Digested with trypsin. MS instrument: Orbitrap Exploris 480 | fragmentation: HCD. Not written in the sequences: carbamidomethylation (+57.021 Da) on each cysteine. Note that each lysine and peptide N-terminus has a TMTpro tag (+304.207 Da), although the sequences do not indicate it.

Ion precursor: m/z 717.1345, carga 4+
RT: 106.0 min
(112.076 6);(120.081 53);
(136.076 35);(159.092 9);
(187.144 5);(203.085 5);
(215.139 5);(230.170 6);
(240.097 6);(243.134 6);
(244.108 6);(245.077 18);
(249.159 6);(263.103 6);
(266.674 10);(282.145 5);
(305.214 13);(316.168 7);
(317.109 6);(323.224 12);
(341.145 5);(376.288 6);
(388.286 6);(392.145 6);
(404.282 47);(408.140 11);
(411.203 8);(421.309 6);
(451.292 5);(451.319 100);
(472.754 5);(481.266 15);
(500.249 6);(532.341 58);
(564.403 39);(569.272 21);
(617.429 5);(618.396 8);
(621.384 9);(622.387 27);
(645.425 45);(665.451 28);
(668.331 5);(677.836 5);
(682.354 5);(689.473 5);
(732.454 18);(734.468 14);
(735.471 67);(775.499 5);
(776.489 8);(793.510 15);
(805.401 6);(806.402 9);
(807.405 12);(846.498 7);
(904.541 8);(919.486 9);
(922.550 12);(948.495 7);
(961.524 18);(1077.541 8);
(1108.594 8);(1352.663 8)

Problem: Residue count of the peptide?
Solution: Residue count: 19.

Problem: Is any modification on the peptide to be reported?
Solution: None to report.

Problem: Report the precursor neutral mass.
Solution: 2864.509 Da, which is the difference m/z − 1.00728 multiplied by 4.

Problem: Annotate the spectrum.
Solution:
mz,ion
120.081,Imm-F
136.076,Imm-Y
187.144,int TI-CO
203.085,int MA
215.139,int TI
243.134,int IE
245.077,int DE
263.103,int DF
305.214,cleaved tag
316.168,int IMA
317.109,int SND
376.288,a1
392.145,int FDE
404.282,b1
408.140,int DEY
451.319,y1
532.341,b2
564.403,y2
617.429,a3
645.425,b3
665.451,y3
732.454,b4
775.499,y4-H2O
776.489,y4-NH3
793.510,y4
846.498,b5
904.541,y5-H2O
922.550,y5
961.524,b6
1108.594,b7
1352.663,b9

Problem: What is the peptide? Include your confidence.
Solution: VQLSNDFDEYIMAIEQTIK
Certainty: 0.99

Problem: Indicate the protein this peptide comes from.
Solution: Complement C3 (C3, P01024), residues 1552 to 1570.

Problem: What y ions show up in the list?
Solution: y1, y2, y3, y4 and y5.